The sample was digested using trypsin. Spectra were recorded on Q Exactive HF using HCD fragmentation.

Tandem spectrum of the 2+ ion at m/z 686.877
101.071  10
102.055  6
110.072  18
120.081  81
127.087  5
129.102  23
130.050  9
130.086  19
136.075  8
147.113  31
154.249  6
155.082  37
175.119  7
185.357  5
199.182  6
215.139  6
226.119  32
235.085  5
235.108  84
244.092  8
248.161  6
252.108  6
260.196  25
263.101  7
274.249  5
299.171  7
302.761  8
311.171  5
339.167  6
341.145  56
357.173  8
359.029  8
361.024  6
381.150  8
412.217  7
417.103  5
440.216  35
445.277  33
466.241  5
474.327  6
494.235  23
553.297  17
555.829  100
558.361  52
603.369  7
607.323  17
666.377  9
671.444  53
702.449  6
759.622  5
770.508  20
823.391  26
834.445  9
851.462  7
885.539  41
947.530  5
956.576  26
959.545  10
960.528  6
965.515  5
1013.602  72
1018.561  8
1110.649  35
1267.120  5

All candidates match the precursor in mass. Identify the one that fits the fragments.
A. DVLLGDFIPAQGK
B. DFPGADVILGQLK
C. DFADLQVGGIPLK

B, that is, DFPGADVILGQLK.

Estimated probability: 0.99
Marked peaks: immonium Q = 101.071 | immonium F = 120.081 | internal PG-CO = 127.087 | y1-H2O = 129.102 | y1-NH3 = 130.086 | y1 = 147.113 | internal PG = 155.082 | internal PGA = 226.119 | a2 = 235.108 | internal GAD = 244.092 | y2 = 260.196 | b2 = 263.101 | internal LGQ = 299.171 | internal PGAD = 341.145 | internal PGADV = 440.216 | y4 = 445.277 | internal PGADVI = 553.297 | y11++ = 555.829 | y5 = 558.361 | y6 = 671.444 | y7 = 770.508 | y8 = 885.539 | y9 = 956.576 | y10 = 1013.602 | y11 = 1110.649